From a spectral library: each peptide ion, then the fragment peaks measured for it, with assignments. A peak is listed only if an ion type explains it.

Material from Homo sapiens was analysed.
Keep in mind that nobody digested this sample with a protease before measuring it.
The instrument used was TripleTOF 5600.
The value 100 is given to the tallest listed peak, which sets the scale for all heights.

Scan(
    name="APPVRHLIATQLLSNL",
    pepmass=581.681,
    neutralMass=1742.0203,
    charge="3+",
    Mz=[1611.93, 1594.94, 1594.91, 1593.92, 1497.90, 1479.90, 1410.87, 1297.79, 1184.68, 1166.69, 1156.71, 1056.64, 1038.62, 955.59, 955.57, 884.55, 771.48, 771.44, 740.93, 658.38, 649.38, 603.38, 528.82, 521.33, 333.18, 316.15, 246.14, 169.10, 141.10, 132.10, 129.11],
    abundance=[12, 9, 12, 7, 25, 8, 49, 100, 54, 30, 10, 9, 19, 27, 13, 34, 15, 13, 6, 8, 21, 8, 7, 8, 17, 10, 20, 10, 22, 8, 7],
    assignment=["b15", "b15-H2O isotope", "b15-NH3", "b15-H2O", "b14", "b14-H2O", "b13", "b12", "b11", "b11-H2O", "a11", "b10", "b10-H2O", "b9", "y9-NH3", "b8", "b7", "y7-NH3", "b14-NH3 2+", "b6", "b12 2+", "PVRHL internal", "b10 2+", "b5", "y3", "y3-NH3", "y2", "b2", "a2", "y1", "imm(R)"]
)
Certainty: 99%

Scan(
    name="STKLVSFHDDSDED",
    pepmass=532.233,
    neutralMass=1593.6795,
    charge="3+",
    Mz=[1015.52, 900.50, 763.44, 731.33, 722.32, 666.81, 657.81, 609.30, 565.77, 529.33, 526.23, 508.27, 487.20, 430.26, 412.25, 372.17, 368.12, 317.18, 299.17, 285.14, 263.09, 245.07, 230.15, 189.08, 161.09, 134.04, 116.03, 110.07, 102.06],
    abundance=[5, 3, 3, 100, 6, 70, 7, 8, 10, 13, 7, 4, 6, 18, 7, 6, 5, 3, 4, 4, 5, 27, 5, 4, 3, 57, 11, 9, 8],
    assignment=["b9", "b8", "b7", "b13 2+", "b13-H2O 2+", "b12 2+", "b12-H2O 2+", "b11 2+", "b10 2+", "b5", "precursor-H2O 3+", "b9 2+", "SFHD internal", "b4", "b4-H2O", "SFH internal", "HDD internal", "b3", "b3-H2O", "FH internal", "y2", "y2-H2O", "TK internal", "b2", "a2", "y1", "y1-H2O", "imm(H)", "imm(E)"]
)
Certainty: 99%

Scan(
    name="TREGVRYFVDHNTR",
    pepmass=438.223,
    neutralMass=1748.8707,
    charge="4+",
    Mz=[1360.67, 1190.58, 1108.60, 1051.48, 1009.50, 992.50, 845.43, 682.35, 672.33, 642.30, 612.32, 554.79, 543.29, 527.27, 515.29, 510.25, 505.26, 444.21, 390.21, 373.18, 350.20, 311.14, 276.16, 258.16, 253.10, 241.13, 225.10, 175.12, 136.08, 120.08, 110.07],
    abundance=[8, 7, 11, 5, 15, 8, 7, 14, 4, 17, 75, 5, 8, 65, 22, 5, 24, 12, 100, 23, 21, 6, 38, 8, 5, 13, 11, 8, 18, 19, 95],
    assignment=["b11", "y9-NH3", "b9", "y8", "b8", "b8-NH3", "b7-NH3", "y11 2+", "b11-NH3 2+", "y5", "b10 2+", "b9 2+", "b5", "y4", "a5", "y4-NH3", "b8 2+", "b4", "y3", "y3-NH3", "b6 2+", "YF internal", "y2", "b2", "DH internal", "b2-NH3", "DH-CO internal", "y1", "imm(Y)", "imm(F)", "imm(H)"]
)
Certainty: 99%